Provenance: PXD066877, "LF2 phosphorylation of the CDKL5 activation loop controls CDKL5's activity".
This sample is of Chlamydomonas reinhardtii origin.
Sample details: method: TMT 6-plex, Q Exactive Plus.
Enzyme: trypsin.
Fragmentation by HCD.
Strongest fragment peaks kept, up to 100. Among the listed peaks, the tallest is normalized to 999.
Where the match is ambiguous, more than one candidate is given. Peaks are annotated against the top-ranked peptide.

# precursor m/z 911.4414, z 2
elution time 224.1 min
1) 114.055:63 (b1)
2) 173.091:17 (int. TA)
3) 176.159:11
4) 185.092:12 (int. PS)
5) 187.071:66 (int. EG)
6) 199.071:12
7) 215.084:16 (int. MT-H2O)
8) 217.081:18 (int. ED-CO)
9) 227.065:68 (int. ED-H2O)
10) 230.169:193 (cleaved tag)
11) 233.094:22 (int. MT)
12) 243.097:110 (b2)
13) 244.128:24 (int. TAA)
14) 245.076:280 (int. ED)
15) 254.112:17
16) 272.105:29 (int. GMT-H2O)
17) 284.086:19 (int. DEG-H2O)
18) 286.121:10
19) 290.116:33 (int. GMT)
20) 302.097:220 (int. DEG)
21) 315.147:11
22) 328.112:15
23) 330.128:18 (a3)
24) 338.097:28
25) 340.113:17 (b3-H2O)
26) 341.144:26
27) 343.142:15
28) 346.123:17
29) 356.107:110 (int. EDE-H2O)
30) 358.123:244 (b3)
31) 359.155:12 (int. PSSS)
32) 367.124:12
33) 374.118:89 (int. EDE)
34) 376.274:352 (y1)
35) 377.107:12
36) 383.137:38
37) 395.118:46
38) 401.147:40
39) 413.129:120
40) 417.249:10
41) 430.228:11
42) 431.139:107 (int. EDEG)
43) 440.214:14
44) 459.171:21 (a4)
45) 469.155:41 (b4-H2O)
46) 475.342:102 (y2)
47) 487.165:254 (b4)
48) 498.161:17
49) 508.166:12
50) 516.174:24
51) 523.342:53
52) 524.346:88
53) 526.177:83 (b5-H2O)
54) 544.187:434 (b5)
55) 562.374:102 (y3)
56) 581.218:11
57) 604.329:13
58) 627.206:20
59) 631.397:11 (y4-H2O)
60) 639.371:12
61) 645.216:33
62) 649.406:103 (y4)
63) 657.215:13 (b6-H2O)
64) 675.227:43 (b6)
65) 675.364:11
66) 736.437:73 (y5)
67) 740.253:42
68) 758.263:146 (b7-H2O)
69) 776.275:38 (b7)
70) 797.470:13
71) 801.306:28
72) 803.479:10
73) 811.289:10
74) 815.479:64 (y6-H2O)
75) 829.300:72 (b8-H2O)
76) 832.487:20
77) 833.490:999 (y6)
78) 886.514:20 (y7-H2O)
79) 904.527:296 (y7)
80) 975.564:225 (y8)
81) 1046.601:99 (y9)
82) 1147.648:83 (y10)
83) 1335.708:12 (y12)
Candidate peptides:
  [Acetyl]-AEDEGMTAAAPSSSVK[TMT6plex] (confident, 99%)
Elemental formula: C72[13C]4H125N18[15N]O30S
Mass error: +1.0 ppm
Intensity explained: 86%
Cleavages seen: 15 of 15
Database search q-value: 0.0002
Order taken from the database: none